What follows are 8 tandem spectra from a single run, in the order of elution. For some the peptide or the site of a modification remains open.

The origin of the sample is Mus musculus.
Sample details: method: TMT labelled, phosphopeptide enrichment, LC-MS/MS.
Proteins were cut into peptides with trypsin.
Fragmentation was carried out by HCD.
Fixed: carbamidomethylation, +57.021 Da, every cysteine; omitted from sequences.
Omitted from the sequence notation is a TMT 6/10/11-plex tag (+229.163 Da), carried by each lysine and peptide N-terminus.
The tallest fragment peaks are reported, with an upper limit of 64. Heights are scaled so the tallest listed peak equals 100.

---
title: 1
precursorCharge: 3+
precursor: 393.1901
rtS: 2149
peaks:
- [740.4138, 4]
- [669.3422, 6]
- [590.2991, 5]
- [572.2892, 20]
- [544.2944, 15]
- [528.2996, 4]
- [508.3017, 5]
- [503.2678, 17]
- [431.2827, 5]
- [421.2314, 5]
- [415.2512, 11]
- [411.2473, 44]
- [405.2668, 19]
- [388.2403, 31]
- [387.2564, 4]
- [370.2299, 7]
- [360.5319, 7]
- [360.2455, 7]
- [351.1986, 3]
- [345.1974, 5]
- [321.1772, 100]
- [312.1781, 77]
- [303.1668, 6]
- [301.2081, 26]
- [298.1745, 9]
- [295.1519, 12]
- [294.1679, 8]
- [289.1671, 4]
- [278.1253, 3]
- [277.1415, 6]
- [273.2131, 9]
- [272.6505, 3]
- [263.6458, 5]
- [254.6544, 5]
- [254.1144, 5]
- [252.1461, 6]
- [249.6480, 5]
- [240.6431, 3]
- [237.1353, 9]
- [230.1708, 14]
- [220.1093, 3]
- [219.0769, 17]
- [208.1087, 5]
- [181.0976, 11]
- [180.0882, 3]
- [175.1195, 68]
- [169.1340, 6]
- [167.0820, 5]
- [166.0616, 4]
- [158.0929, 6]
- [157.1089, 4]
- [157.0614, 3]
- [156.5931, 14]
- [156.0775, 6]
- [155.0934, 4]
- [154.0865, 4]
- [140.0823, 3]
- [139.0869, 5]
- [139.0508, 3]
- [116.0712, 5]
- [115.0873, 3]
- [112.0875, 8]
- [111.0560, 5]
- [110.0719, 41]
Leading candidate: ASDS[+79.9663]PVHR
Est. probability: 0.99
Alternatives: -
Precursor mass error: -0.6 ppm | Explained intensity: 58% | Residues whose order the peaks leave open: none
Marked peaks:
312.1781: y2
175.1195: y1
411.2473: y3
110.0719: imm H
388.2403: b2
301.2081: b1
572.2892: b4-98
503.2678: b3
156.5931: y2^2
230.1708: intact tag
295.1519: y2-17
273.2131: a1
237.1353: int VH
294.1679: y2-18
112.0875: imm R-17
370.2299: b2-18
360.2455: a2
360.5319: precursor-98^3
158.0929: y1-17
669.3422: b5-98
508.3017: y4
254.6544: y4^2
157.1089: y1-18
289.1671: y5-98^2

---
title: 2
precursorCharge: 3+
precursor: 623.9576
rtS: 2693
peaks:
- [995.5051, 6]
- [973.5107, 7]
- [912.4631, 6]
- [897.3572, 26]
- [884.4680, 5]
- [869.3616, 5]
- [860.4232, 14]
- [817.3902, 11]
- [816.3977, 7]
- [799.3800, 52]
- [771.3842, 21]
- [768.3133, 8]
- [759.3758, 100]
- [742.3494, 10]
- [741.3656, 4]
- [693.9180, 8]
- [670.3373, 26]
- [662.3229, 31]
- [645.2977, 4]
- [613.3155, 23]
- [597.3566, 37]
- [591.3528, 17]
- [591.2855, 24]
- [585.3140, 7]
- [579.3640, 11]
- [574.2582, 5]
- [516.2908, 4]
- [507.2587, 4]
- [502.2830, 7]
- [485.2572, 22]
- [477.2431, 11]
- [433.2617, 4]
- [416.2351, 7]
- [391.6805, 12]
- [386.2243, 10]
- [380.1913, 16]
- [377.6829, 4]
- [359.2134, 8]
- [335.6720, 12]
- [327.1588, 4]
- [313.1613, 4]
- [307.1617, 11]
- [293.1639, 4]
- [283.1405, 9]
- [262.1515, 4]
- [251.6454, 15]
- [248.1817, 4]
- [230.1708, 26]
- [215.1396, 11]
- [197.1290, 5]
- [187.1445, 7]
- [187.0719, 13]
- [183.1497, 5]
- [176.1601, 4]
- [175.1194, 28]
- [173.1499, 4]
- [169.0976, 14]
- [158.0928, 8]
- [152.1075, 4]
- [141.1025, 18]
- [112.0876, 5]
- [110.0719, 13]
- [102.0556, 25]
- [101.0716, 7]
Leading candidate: EGS[+79.9663]QGELTPANSQSR
Est. probability: 0.99
Alternatives: -
Precursor mass error: +2.2 ppm | Explained intensity: 69% | Residues whose order the peaks leave open: S3-G5, S12-Q13
Marked peaks:
759.3758: y7
799.3800: b6-98
662.3229: y6
175.1194: y1
897.3572: b6
230.1708: intact tag
670.3373: b5-98
102.0556: imm E
591.2855: y5
613.3155: b4-98
485.2572: b3-98
141.1025: int PA-28
380.1913: y7^2
860.4232: y8
169.0976: int PA
187.0719: int GE
215.1396: int LT
477.2431: y4
742.3494: y7-17
283.1405: int PAN
158.0928: y1-17
359.2134: b1
768.3133: b5
416.2351: b2
101.0716: imm Q
973.5107: y9
187.1445: int LT-28
912.4631: b7-98
112.0876: imm R-17
197.1290: int LT-18
869.3616: a6
574.2582: y5-17
741.3656: y7-18
262.1515: y2
645.2977: y6-17

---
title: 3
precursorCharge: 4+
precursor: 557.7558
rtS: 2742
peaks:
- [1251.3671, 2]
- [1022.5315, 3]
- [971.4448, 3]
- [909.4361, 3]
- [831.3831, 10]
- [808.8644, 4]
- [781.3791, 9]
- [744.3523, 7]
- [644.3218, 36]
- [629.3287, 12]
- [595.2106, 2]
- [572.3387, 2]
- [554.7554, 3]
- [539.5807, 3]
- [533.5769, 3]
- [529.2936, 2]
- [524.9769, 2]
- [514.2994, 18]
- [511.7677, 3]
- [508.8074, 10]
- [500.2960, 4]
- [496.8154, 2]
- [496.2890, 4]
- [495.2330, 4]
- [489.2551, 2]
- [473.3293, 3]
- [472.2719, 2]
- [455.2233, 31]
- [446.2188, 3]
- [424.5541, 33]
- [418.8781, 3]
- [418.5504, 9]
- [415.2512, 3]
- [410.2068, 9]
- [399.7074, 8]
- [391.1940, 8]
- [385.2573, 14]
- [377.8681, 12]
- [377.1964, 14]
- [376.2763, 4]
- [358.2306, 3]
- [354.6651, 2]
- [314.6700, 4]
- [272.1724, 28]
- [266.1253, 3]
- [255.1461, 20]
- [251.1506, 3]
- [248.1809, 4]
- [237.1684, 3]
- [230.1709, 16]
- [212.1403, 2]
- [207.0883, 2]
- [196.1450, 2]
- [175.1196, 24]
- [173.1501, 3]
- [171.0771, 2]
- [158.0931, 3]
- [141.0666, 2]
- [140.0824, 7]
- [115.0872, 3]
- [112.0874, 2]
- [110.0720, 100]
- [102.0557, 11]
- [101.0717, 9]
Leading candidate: QGGGDHQIHS[+79.9663]ASDDEIPR
Est. probability: 0.95
Alternatives: QGGGDHQIHSAS[+79.9663]DDEIPR (confidence 0.05)
Positional isomers that this scan does not fully resolve.
Precursor mass error: +3.7 ppm | Explained intensity: 70% | Residues whose order the peaks leave open: H9-A11
Marked peaks (top candidate):
110.0720: imm H
644.3218: b5
455.2233: b7^2
272.1724: y2
175.1196: y1
255.1461: y2-17
514.2994: y4
230.1709: intact tag
385.2573: y3
629.3287: y5
102.0557: imm E
831.3831: y7
101.0717: imm Q
781.3791: b6
391.1940: b6^2
744.3523: y6
496.2890: y4-18
808.8644: b14-98^2
158.0931: y1-17
909.4361: b7
415.2512: b2
554.7554: y10-98^2
446.2188: b7-18^2
511.7677: b8^2
358.2306: b1
971.4448: y9-98
266.1253: int HQ
1022.5315: b8
251.1506: int IH
472.2719: b3
529.2936: b4
112.0874: imm R-17

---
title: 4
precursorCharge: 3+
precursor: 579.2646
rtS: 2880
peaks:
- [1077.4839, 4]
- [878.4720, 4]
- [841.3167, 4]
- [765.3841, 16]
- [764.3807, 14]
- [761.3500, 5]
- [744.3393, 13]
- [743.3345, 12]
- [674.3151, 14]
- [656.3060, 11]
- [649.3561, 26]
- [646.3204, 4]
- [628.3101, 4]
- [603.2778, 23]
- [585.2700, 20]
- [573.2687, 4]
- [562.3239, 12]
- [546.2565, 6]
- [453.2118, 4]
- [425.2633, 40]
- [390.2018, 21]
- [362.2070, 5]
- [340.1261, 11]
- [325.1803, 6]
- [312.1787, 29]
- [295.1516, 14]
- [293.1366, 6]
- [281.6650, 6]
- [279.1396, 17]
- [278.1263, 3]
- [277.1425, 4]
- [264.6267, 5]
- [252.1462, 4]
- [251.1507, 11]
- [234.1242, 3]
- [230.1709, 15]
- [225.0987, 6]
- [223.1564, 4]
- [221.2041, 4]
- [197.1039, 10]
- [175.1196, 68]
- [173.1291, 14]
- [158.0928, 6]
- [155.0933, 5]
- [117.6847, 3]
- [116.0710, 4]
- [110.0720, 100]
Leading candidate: CSS[+79.9663]GASLDSHLHR
Est. probability: 0.60
Alternatives: CS[+79.9663]SGASLDSHLHR (confidence 0.35)
Positional isomers that this scan does not fully resolve.
Marked peaks (top candidate):
110.0720: imm H
175.1196: y1
425.2633: y3
312.1787: y2
649.3561: y5
603.2778: b4-98
390.2018: b1
230.1709: intact tag
674.3151: b5-98
764.3807: y6
295.1516: y2-17
562.3239: y4
251.1507: int HL
340.1261: int DSH
197.1039: int SH-28
325.1803: y5^2
225.0987: int SH
281.6650: y4^2
158.0928: y1-17
546.2565: b3-98
761.3500: b6-98
362.2070: a1
453.2118: int LDSH
841.3167: b6-18
223.1564: int HL-28

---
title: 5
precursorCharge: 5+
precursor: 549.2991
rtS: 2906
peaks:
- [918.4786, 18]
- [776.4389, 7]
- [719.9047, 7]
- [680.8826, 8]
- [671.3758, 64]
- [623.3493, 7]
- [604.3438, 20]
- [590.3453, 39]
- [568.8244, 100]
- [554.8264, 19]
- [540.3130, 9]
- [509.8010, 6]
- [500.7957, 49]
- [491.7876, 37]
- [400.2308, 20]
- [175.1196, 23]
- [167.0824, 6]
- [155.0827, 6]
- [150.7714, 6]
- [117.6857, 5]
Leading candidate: IIDINS[+79.9663]PGPCYFLNPKVTR
Est. probability: 0.20
Alternatives: IIDINSPGPCY[+79.9663]FLNPKVTR (confidence 0.15); KTFEDYLHNVVFVPRPS[+79.9663]R (confidence 0.15); IIDINSPGPCYFLNPKVT[+79.9663]R (confidence 0.10)
Marked peaks (top candidate):
175.1196: y1

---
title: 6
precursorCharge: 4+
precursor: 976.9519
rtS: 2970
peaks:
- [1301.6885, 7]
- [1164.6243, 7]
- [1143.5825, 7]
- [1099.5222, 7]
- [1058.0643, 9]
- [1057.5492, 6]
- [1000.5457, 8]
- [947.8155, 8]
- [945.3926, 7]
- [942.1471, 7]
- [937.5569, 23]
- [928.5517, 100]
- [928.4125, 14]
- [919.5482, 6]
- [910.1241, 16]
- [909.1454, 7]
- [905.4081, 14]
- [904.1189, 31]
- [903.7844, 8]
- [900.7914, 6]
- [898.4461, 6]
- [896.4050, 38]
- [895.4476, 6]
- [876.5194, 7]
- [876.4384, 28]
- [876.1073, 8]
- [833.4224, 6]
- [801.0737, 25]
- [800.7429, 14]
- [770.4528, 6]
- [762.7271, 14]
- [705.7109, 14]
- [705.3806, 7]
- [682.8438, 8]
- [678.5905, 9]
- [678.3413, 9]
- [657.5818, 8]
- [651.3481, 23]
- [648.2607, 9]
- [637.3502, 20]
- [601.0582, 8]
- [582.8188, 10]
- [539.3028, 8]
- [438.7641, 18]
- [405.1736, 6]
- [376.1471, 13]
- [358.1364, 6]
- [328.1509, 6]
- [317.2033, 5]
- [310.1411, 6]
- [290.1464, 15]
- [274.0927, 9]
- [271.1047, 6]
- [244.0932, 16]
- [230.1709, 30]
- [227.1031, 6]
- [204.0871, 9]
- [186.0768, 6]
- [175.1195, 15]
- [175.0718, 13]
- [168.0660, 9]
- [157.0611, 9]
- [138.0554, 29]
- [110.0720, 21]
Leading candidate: SKSDNSSHPQKDDGDNPETIM[+15.9949]SSGNVNSS[+79.9663]S
Est. probability: 0.35
Alternatives: SKSDNSSHPQKDDGDNPETIM[+15.9949]SSGNVNS[+79.9663]SS (confidence 0.25); SKSDNSSHPQKDDGDNPETIM[+15.9949]SS[+79.9663]GNVNSSS (confidence 0.10); SKSDNSSHPQKDDGDNPETIM[+15.9949]S[+79.9663]SGNVNSSS (confidence 0.10)
Positional isomers that this scan does not fully resolve.
Marked peaks (top candidate):
230.1709: intact tag
801.0737: b16^3 13C
651.3481: b8^2
110.0720: imm H
438.7641: b4^2
705.7109: b13^3 13C
762.7271: b15^3
800.7429: b16^3
175.0718: y2-98
376.1471: y4-98
582.8188: b7^2
539.3028: b6^2
876.1073: b18^3
1301.6885: b8
705.3806: b13^3
1164.6243: b7
876.5194: b4
1143.5825: b15^2
310.1411: int PET-18
328.1509: int PET
317.2033: b1

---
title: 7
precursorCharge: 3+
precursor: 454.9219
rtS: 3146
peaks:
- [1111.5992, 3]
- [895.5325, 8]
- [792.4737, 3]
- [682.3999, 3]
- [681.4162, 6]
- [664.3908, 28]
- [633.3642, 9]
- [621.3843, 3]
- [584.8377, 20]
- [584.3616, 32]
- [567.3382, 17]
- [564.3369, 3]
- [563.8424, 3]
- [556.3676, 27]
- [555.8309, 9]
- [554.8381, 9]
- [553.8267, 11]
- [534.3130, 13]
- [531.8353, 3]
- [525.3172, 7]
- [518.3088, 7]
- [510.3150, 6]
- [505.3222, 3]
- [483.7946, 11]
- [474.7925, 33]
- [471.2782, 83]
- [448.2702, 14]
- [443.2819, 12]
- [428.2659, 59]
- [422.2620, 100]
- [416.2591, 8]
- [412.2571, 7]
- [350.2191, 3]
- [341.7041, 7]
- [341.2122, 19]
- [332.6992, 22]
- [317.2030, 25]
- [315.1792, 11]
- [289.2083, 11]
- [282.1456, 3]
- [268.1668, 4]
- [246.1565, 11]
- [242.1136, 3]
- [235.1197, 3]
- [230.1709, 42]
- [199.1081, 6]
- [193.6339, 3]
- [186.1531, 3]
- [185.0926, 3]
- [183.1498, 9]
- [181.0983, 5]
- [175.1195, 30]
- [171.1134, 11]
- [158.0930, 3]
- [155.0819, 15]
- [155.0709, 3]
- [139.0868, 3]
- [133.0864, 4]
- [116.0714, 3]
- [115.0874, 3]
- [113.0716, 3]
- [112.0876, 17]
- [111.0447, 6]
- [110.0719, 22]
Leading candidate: SPGLPIRS[+79.9663]AR
Est. probability: 0.99
Alternatives: -
Precursor mass error: +4.1 ppm | Explained intensity: 57% | Residues whose order the peaks leave open: P2-G3, I6-S8
Marked peaks:
422.2620: precursor-98^3
471.2782: b3
230.1709: intact tag
474.7925: y9-98^2
584.3616: b4
175.1195: y1
556.3676: a4
317.2030: b1
341.2122: y6-98^2
112.0876: imm R-17
155.0819: int PG
443.2819: a3
246.1565: y2
171.1134: int GL
289.2083: a1
315.1792: y3-98
510.3150: b8-98^2
681.4162: b5
268.1668: int PGL
158.0930: y1-17

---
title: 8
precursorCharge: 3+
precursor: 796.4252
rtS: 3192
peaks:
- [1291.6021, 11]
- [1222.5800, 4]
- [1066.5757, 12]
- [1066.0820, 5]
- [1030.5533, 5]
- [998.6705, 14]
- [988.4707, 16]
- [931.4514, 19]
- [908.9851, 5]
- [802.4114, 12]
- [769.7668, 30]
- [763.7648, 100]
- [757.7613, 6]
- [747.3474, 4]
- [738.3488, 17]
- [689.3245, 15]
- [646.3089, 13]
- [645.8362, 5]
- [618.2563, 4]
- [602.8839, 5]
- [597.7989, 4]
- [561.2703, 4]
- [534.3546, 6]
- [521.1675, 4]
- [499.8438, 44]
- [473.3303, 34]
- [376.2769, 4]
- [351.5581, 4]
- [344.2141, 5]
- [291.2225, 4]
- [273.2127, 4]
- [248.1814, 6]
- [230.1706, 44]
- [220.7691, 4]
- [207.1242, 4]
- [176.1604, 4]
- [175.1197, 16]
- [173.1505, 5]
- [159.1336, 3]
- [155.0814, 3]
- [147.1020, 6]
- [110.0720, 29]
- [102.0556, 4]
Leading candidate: NGCQLEGPHS[+79.9663]PAKPK
Est. probability: 0.99
Alternatives: -
Precursor mass error: +4.2 ppm | Explained intensity: 71% | Residues whose order the peaks leave open: G2-C3, P8-H9, P11-K13
Marked peaks:
763.7648: precursor-98^3
230.1706: intact tag
499.8438: y5^2
473.3303: y2
110.0720: imm H
931.4514: b6
988.4707: b7
689.3245: b4
998.6705: y5
646.3089: b10-98^2
802.4114: b5
1291.6021: b10-98
534.3546: y6-98^2
602.8839: y7-98^2
344.2141: b1
908.9851: b13-98^2
102.0556: imm E
1222.5800: b9
561.2703: b3
376.2769: y1
155.0814: int GP